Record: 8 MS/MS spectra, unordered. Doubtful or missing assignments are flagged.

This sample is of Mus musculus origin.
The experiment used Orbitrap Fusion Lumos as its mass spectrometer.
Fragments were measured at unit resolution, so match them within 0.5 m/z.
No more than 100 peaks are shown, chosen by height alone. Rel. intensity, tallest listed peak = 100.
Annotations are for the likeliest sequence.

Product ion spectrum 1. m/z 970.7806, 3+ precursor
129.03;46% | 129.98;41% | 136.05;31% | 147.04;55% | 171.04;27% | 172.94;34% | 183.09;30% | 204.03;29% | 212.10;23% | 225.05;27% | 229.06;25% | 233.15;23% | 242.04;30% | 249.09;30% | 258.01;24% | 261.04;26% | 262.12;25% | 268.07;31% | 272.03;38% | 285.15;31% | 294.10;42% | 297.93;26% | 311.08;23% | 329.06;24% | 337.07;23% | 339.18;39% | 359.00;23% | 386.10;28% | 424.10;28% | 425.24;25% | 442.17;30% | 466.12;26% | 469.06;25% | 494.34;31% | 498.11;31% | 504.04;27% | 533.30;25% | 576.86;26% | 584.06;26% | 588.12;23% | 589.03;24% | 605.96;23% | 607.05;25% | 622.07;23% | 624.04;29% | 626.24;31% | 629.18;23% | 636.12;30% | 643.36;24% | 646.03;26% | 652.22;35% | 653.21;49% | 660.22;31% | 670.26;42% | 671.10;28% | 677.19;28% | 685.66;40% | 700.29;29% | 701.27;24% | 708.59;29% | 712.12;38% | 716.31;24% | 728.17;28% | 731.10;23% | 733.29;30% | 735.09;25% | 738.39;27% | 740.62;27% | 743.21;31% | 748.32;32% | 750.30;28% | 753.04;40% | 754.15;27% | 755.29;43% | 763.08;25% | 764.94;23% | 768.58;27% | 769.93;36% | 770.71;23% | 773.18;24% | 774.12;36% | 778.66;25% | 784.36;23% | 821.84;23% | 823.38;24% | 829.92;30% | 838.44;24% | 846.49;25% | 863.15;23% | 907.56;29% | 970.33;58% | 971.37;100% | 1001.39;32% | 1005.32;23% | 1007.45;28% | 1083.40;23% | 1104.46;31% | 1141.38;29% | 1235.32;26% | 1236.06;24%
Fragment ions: none
Suggested sequence: unidentified

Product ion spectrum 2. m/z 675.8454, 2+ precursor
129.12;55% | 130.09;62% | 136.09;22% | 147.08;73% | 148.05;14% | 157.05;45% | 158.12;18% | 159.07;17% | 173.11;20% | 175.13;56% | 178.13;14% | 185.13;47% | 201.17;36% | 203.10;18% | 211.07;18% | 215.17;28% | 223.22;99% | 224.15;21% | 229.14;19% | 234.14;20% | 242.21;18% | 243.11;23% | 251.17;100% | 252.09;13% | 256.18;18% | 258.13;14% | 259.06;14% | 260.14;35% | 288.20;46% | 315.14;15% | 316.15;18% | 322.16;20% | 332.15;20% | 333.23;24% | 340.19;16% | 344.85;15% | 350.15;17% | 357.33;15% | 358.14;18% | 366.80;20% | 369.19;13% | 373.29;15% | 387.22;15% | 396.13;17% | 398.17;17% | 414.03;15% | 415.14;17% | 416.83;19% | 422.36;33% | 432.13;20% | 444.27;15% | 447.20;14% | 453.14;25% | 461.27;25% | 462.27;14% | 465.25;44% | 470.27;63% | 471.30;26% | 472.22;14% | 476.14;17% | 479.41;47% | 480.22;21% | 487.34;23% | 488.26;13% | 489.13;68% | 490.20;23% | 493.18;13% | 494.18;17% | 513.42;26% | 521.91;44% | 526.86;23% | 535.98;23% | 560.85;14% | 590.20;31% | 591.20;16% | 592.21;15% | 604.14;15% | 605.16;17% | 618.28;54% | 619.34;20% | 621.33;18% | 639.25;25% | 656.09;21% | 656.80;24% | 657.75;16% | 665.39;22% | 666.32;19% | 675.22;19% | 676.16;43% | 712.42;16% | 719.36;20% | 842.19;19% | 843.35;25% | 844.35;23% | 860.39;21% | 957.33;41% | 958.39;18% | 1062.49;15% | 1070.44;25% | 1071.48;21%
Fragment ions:
147.08: y1 +K
333.23: y2 +W
432.13: y3 +V
843.35: y7
422.36: y7 2+
957.33: y9 +GG
479.41: y9 2+
1070.44: y10 +L
535.98: y10 2+
129.12: y1-H2O
315.14: y2-H2O
958.39: y9 iso1
1071.48: y10 iso1
Suggested sequence: S[Phospho]ILGGSPNIVWK [80%]; SILGGS[Phospho]PNIVWK [20%]

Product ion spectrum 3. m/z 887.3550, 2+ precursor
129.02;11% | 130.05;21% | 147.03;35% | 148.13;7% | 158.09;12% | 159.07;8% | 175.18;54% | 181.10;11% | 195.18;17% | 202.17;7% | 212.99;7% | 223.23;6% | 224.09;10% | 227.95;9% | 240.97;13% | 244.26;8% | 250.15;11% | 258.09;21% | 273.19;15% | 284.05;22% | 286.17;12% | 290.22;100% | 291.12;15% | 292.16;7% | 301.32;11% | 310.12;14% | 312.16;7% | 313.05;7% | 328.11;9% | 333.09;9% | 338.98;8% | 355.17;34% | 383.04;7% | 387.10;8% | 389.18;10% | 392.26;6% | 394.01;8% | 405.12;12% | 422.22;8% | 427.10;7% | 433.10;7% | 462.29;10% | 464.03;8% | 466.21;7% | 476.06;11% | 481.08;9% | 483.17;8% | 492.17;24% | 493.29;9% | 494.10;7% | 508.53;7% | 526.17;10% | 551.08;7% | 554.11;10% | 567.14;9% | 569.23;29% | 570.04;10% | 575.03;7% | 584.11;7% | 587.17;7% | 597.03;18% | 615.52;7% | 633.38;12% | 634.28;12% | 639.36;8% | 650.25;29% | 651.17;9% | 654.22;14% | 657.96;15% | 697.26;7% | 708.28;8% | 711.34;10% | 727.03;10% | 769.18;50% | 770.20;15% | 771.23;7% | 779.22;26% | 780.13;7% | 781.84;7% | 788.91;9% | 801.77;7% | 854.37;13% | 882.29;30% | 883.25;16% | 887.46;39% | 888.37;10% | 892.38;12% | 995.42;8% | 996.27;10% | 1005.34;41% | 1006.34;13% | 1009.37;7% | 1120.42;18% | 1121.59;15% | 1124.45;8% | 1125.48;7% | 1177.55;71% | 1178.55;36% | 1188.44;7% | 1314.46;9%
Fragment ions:
147.03: y1 +K
328.11: y2 +T[Phospho]
892.38: y6
1005.34: y7 +I
1120.42: y8 +D
1177.55: y9 +G
711.34: y11 2+ +ED
597.03: b5
654.22: b6 +G
769.18: b7 +D
882.29: b8 +I
129.02: y1-H2O
130.05: y1-NH3
310.12: y2-H2O
464.03: b4-H2O
569.23: a5
770.20: b7 iso1
883.25: b8 iso1
1006.34: y7 iso1
1121.59: y8 iso1
1178.55: y9 iso1
Suggested sequence: AS[Phospho]NEDGDIKRIS[Phospho]T[Phospho]K [99%]
Formula: C62H111N20O34P3
Calculated monoisotopic mass: 1772.6784 Da
Protein's organism: Mus musculus

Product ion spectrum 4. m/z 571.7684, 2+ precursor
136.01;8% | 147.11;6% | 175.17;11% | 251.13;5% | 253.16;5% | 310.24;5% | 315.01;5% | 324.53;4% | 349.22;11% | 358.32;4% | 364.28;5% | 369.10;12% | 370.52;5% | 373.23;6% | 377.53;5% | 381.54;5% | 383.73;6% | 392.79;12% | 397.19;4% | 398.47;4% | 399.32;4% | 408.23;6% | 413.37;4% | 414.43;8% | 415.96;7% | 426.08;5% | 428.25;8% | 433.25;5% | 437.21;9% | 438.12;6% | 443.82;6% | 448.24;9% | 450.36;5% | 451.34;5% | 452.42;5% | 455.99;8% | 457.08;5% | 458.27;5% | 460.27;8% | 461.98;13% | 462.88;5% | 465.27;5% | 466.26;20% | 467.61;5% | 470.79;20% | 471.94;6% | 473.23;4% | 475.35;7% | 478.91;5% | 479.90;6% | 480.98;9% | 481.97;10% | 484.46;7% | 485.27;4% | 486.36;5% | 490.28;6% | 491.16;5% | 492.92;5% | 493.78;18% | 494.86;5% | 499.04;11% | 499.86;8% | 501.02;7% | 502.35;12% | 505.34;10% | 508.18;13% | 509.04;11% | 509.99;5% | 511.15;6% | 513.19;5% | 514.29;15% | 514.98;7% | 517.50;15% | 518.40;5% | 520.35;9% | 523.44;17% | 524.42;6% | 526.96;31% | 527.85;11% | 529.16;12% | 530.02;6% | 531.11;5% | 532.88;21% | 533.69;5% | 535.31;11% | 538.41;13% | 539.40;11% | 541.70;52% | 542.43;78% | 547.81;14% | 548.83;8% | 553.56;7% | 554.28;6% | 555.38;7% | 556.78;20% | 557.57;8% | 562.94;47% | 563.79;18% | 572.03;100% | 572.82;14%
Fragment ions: none
Suggested sequence: unidentified

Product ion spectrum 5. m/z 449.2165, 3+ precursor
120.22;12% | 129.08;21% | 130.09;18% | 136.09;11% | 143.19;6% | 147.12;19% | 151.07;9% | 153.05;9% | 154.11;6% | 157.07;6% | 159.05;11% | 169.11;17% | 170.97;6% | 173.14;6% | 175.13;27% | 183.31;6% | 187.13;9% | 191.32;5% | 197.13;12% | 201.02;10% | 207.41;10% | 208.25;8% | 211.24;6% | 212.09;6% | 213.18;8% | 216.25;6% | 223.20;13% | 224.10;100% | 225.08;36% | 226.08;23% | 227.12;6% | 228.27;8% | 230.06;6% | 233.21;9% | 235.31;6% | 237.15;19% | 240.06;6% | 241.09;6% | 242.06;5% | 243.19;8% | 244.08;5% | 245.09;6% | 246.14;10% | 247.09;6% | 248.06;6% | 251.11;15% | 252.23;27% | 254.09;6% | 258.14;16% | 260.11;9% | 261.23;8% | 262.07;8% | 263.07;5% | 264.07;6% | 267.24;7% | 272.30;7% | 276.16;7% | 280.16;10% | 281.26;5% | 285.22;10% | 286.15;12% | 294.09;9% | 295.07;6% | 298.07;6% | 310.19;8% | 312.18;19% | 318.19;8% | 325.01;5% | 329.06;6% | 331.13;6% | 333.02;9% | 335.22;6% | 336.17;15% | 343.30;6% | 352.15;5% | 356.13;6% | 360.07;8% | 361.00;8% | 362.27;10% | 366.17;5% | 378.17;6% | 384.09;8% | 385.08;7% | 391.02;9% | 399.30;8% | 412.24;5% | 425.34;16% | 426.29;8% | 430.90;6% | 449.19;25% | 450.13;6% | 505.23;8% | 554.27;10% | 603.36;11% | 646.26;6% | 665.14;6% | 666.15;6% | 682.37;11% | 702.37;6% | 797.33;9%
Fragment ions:
147.12: y1 +K
362.27: y6 2+
391.02: y7 2+ +G
159.05: b2 +AS
384.09: b4 +PK
Suggested sequence: ASPKT[Phospho]GS[Phospho]ALKPK via the M+1 peak [30%]; AS[Phospho]PKTGS[Phospho]ALKPK via the M+1 peak [30%]; AS[Phospho]PKT[Phospho]GSALKPK via the M+1 peak [25%]

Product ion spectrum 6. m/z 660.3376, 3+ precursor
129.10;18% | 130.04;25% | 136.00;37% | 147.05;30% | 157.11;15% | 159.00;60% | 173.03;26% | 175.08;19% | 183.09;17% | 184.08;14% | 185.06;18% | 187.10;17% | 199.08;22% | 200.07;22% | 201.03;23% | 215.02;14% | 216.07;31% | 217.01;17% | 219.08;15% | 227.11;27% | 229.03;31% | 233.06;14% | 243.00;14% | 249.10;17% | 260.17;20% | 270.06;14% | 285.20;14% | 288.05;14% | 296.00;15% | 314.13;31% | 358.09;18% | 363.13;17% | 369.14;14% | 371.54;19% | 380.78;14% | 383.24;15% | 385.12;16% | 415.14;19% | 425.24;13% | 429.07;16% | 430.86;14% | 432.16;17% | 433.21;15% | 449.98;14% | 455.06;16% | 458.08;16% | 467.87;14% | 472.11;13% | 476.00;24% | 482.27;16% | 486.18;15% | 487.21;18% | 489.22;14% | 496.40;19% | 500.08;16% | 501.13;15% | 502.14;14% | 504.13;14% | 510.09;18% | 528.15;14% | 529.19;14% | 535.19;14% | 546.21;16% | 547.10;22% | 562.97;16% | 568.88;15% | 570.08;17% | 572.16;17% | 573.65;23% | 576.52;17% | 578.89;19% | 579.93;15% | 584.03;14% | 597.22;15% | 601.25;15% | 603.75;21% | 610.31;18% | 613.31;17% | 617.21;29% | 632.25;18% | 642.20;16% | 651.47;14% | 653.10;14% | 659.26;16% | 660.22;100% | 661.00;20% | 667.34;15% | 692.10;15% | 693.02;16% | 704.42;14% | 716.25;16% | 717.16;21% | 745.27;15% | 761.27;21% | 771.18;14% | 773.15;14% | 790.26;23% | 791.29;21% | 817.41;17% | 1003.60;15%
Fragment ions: none
Suggested sequence: no peptide assigned

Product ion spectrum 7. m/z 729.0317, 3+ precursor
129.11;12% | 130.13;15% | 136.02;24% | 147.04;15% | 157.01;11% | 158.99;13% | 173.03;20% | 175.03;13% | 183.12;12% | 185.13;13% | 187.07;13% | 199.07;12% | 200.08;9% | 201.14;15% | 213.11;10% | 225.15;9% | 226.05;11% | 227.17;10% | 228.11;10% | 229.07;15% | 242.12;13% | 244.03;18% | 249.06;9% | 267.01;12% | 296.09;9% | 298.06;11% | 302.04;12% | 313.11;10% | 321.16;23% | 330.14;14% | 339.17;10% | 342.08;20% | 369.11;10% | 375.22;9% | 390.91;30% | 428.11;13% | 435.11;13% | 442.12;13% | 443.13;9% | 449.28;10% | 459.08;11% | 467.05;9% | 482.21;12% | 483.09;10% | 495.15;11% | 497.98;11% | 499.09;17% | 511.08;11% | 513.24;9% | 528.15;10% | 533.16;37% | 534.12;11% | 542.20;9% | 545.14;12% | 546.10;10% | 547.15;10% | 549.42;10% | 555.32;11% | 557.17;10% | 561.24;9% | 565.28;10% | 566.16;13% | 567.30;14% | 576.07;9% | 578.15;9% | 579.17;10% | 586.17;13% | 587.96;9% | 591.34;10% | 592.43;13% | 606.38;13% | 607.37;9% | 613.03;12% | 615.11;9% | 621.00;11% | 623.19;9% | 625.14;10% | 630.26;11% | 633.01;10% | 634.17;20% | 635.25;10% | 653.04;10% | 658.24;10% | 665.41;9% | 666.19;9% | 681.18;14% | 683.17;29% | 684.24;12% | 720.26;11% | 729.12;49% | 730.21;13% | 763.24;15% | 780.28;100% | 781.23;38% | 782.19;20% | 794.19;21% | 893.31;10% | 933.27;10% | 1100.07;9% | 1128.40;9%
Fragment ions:
175.03: y1 +R
499.09: y5
586.17: y6 +S
683.17: y7 +P
780.28: y8 +P
390.91: y8 2+
533.16: y12 2+ or b9 2+
763.24: y16 2+ or y8-NH3
684.24: y7 iso1
781.23: y8 iso1
Suggested sequence: S[Phospho]PAPARKEFGGVGAPPSPGVAR [90%]
Formula: C93H150N29O30P
Calculated monoisotopic mass: 2184.0841 Da
Protein's organism: Mus musculus

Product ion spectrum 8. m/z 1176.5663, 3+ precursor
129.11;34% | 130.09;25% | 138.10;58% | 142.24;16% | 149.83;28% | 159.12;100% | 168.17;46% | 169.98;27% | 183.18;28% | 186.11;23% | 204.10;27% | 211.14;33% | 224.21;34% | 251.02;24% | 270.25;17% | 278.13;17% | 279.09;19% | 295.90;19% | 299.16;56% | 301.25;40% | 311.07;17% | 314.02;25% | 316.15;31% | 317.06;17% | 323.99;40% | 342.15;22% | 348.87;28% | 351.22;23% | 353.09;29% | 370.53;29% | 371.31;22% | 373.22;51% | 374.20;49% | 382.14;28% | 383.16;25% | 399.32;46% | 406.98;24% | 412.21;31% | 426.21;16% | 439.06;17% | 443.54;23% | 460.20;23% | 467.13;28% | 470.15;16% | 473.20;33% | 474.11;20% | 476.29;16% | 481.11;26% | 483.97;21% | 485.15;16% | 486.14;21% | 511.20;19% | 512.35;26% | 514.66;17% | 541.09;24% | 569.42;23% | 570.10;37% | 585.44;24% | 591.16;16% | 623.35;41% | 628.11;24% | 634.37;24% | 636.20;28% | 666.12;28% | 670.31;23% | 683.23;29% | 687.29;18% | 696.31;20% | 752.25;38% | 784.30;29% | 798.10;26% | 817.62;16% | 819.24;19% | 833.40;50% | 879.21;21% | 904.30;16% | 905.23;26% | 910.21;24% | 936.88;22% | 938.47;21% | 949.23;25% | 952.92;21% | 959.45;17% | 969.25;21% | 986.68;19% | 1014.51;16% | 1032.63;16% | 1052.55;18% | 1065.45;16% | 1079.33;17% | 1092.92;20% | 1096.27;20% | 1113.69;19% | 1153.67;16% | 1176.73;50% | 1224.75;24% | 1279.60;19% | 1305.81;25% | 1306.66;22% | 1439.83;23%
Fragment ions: none
Suggested sequence: unknown